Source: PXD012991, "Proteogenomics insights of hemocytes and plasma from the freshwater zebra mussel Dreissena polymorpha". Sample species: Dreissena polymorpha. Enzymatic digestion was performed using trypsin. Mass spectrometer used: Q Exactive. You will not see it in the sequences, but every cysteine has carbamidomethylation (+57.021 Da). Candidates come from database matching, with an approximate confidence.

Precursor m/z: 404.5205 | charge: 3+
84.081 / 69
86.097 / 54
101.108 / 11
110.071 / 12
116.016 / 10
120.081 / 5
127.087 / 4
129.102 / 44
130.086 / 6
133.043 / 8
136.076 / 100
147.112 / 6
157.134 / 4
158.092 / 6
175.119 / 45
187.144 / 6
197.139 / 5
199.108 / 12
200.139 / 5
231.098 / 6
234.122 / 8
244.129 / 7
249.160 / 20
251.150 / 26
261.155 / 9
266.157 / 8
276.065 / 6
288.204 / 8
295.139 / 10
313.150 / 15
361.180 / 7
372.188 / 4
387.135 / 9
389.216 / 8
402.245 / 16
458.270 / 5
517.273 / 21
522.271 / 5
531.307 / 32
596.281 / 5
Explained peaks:
- y1 +R, 175.12
- y2 +I, 288.20
- y3 +N, 402.25
- y4 +D, 517.27
- b2 +KD, 244.13
- b3 +Q, 372.19
- y1-NH3, 158.09
- a1, 101.11
- immonium K-NH3, 84.08
- immonium L/I, 86.10
- immonium C(cam), 133.04
- immonium Y, 136.08
Interpretation: KDQCYDNIR, almost certain, 99%
Formula: C49H78N16O18S; Precursor error: -0.3 ppm; Explained intensity: 54%; Bond coverage: 6 of 8; From protein: Coronin (DPMN_178952, A0A9D4EDQ1); Precursor neutral mass: 1210.540 Da